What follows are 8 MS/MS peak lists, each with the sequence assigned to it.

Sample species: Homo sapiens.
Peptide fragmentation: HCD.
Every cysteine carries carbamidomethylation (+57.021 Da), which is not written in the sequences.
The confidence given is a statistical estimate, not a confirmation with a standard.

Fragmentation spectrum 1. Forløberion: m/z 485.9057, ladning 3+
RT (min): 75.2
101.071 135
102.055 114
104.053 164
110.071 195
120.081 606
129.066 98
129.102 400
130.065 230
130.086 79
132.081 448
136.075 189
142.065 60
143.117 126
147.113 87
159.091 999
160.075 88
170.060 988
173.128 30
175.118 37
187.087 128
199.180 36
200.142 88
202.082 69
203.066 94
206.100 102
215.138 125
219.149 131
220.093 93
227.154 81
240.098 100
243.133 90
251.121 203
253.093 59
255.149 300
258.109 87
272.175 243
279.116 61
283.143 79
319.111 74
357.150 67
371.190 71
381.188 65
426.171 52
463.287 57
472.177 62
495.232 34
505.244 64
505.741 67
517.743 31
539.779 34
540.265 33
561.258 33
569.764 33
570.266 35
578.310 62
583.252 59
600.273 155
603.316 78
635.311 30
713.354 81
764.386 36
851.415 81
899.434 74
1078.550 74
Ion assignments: {"220.093": "y2", "357.150": "y3", "472.177": "y4", "600.273": "y5", "713.354": "y6", "899.434": "y7", "635.311": "y10^2", "202.082": "y2-H2O", "203.066": "y2-NH3", "583.252": "y5-NH3", "505.244": "y8-H2O^2", "505.741": "y8-NH3^2", "569.764": "y9-H2O^2", "570.266": "y9-NH3^2", "272.175": "a2", "371.190": "IEQ internal", "381.188": "KDH internal", "495.232": "KDHN internal", "101.071": "Imm-Q", "102.055": "Imm-E", "110.071": "Imm-H", "159.091": "Imm-W"}
Putative peptide: WIEQWIKDHNS
Certainty: almost certain
Chemical formula: C67H94N18O19 | Monoisotopic mass: 1454.6943 Da

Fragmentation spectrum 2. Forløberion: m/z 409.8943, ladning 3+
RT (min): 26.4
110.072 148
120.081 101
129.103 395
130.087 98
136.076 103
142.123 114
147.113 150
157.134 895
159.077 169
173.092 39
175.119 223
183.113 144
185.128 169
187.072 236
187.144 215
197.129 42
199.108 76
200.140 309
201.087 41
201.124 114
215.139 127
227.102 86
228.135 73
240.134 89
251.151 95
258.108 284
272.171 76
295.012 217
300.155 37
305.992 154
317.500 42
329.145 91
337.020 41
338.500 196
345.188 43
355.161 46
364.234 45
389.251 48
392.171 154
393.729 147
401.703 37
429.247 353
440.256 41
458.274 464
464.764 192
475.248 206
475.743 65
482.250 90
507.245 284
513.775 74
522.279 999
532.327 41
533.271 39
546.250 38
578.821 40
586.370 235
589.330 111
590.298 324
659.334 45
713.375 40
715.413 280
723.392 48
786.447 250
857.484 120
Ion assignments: {"175.119": "y1", "458.274": "y4", "586.370": "y5", "715.413": "y6", "786.447": "y7", "393.729": "y7^2", "857.484": "y8", "429.247": "y8^2", "464.764": "y9^2", "522.279": "y10^2", "578.821": "y11^2", "185.128": "b2", "300.155": "b3", "157.134": "a2", "159.077": "DA-CO internal", "173.092": "AE-CO internal", "187.072": "DA internal", "201.087": "AE internal", "258.108": "DAA internal", "329.145": "DAAA internal"}
Putative peptide: AIDAAAEKPSVR
Certainty: almost certain
Chemical formula: C52H90N16O18 | Monoisotopic mass: 1226.6619 Da

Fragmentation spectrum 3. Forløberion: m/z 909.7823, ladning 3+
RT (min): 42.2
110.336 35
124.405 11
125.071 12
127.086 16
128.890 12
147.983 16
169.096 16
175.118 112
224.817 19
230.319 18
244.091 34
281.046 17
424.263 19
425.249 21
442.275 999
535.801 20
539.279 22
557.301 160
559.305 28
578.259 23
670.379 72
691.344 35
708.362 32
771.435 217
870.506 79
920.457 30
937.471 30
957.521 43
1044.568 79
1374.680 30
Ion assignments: {"175.118": "y1", "442.275": "y4", "557.301": "y5", "670.379": "y6", "771.435": "y7", "870.506": "y8", "957.521": "y9", "1044.568": "y10", "708.362": "b7", "937.471": "b10", "424.263": "y4-H2O", "425.249": "y4-NH3", "578.259": "b6-NH3", "691.344": "b7-NH3", "920.457": "b10-NH3", "127.086": "a2", "169.096": "PA internal", "244.091": "NE internal"}
Putative peptide: GPPTNQITGASDTTVNESSVTLDPAVR
Certainty: highly likely
Chemical formula: C113H187N33O45 | Monoisotopic mass: 2726.3359 Da

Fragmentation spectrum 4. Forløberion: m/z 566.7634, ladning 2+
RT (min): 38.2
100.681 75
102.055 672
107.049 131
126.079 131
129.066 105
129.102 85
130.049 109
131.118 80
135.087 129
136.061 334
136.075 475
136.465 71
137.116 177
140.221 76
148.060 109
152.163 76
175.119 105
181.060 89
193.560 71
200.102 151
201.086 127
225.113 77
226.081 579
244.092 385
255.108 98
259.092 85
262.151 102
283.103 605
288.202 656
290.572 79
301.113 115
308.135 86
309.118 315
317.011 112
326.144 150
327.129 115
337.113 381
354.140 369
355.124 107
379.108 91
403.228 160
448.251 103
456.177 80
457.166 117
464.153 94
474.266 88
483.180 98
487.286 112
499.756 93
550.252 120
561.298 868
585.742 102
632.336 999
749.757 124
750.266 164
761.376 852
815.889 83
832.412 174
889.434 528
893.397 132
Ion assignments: {"175.119": "y1", "288.202": "y2", "403.228": "y3", "474.266": "y4", "561.298": "y5", "632.336": "y6", "761.376": "y7", "832.412": "y8", "889.434": "y9", "244.092": "b2", "301.113": "b3", "226.081": "b2-H2O", "283.103": "b3-H2O", "354.140": "b4-H2O", "355.124": "b4-NH3", "483.180": "b5-H2O", "102.055": "a1", "129.066": "GA internal", "201.086": "AE internal"}
Putative peptide: ENGAEASADLR
Certainty: almost certain
Chemical formula: C44H73N15O20 | Monoisotopic mass: 1131.5156 Da

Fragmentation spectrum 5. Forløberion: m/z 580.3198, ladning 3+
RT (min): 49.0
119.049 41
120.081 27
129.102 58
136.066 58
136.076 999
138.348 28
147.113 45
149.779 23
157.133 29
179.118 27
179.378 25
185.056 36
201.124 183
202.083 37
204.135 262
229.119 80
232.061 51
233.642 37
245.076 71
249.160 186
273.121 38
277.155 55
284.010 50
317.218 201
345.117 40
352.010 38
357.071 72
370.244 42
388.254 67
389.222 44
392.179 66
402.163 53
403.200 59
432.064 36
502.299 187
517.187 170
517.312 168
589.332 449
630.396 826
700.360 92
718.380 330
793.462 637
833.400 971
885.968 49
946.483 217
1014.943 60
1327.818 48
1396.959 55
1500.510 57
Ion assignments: {"147.113": "y1", "204.135": "y2", "317.218": "y3", "388.254": "y4", "502.299": "y5", "589.332": "y6", "718.380": "y7", "833.400": "y8", "946.483": "y9", "517.312": "b4", "630.396": "b5", "793.462": "b6", "129.102": "y1-H2O", "370.244": "y4-H2O", "700.360": "y7-H2O", "120.081": "b2-H2O^2", "201.124": "LD-CO internal", "202.083": "SN internal", "229.119": "LD internal", "245.076": "DE internal", "249.160": "LY-CO internal", "273.121": "SNA internal", "277.155": "LY internal", "392.179": "YLD internal", "402.163": "ESNA internal", "136.076": "Imm-Y"}
Putative peptide: KQFLLYLDESNALGK
Certainty: almost certain
Chemical formula: C80H127N19O24 | Monoisotopic mass: 1737.9301 Da

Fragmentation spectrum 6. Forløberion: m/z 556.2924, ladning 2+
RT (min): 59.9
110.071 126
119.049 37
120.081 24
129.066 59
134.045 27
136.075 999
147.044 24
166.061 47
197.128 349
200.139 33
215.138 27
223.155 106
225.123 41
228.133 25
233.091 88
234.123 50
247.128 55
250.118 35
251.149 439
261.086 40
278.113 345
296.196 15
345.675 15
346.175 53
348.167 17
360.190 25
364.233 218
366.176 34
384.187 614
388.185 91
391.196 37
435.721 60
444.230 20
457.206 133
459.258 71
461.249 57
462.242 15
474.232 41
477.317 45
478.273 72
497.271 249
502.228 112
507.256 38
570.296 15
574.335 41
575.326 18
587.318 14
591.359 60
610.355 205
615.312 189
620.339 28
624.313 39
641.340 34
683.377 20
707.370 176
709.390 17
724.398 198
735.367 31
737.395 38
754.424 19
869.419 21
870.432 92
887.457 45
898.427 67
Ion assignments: {"134.045": "y1", "247.128": "y2", "384.187": "y3", "497.271": "y4", "610.355": "y5", "724.398": "y6", "887.457": "y7", "444.230": "y7^2", "225.123": "b2", "388.185": "b3", "502.228": "b4", "615.312": "b5", "366.176": "y3-H2O", "707.370": "y6-NH3", "870.432": "y7-NH3", "435.721": "y7-NH3^2", "197.128": "a2", "360.190": "a3", "474.232": "a4", "587.318": "a5", "200.139": "NL-CO internal", "223.155": "IH-CO internal", "228.133": "NL internal", "250.118": "YN-CO internal", "251.149": "IH internal", "278.113": "YN internal", "364.233": "LIH internal", "391.196": "IYN internal", "477.317": "LIHL internal", "478.273": "NLIH internal", "110.071": "Imm-H", "136.075": "Imm-Y"}
Putative peptide: [Gln->pyro-Glu]-QIYNLIHLD
Certainty: almost certain
Chemical formula: C52H78N12O15 | Monoisotopic mass: 1110.5710 Da

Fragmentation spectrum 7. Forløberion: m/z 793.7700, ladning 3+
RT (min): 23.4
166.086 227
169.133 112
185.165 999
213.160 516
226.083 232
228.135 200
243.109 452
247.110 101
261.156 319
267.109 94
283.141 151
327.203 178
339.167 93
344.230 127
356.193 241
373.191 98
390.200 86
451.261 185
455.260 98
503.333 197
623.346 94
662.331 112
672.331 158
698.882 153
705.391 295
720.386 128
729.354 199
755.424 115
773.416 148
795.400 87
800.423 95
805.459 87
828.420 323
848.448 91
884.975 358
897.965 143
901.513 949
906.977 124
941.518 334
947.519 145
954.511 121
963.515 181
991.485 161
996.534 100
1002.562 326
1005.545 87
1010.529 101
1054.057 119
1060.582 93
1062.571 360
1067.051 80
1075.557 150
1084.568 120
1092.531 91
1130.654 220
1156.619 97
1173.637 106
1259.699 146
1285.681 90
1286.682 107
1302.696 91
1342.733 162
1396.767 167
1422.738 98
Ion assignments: {"503.333": "y4", "705.391": "y6", "901.513": "y8", "451.261": "y8^2", "1002.562": "y9", "1130.654": "y10", "1259.699": "y11", "1396.767": "y12", "698.882": "y12^2", "755.424": "y13^2", "884.975": "y15^2", "941.518": "y16^2", "1005.545": "y17^2", "1062.571": "y18^2", "996.534": "y17-H2O^2", "1054.057": "y18-NH3^2", "327.203": "KTP internal", "356.193": "LNQ internal", "373.191": "LCV internal"}
Putative peptide: [Carbamyl]-VLNQLCVLHEKTPVSDRVTK
Certainty: highly likely
Chemical formula: C102H175N31O32S | Monoisotopic mass: 2378.2740 Da

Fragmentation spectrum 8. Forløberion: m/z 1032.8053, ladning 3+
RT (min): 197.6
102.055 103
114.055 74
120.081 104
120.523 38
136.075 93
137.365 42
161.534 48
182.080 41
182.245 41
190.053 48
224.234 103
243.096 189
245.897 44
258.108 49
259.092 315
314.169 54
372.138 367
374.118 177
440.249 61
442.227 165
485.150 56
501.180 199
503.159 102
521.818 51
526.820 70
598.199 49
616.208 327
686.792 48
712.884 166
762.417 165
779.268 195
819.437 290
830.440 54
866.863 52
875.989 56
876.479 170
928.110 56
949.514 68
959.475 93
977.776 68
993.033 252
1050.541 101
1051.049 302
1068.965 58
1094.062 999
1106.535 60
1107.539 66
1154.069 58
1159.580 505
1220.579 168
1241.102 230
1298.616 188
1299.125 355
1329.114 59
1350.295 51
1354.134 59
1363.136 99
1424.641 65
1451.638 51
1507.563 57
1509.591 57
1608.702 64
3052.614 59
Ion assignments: {"526.820": "y9^2", "712.884": "y12^2", "762.417": "y13^2", "819.437": "y14^2", "875.989": "y15^2", "949.514": "y16^2", "993.033": "y17^2", "1050.541": "y18^2", "1094.062": "y19^2", "1159.580": "y20^2", "1241.102": "y21^2", "1298.616": "y22^2", "1363.136": "y23^2", "114.055": "b1", "243.096": "b2", "372.138": "b3", "501.180": "b4", "616.208": "b5", "779.268": "b6", "1354.134": "y23-H2O^2", "598.199": "b5-H2O", "258.108": "QE internal", "259.092": "EE internal", "374.118": "EED internal", "503.159": "EEED internal", "102.055": "Imm-E", "120.081": "Imm-F", "136.075": "Imm-Y", "1299.125": "y22^2 13C"}
Putative peptide: [Acetyl]-AEEEDYMSDSFINVQEDIRPGLPMLR
Certainty: highly likely
Chemical formula: C133H206N34O47S2 | Monoisotopic mass: 3095.4216 Da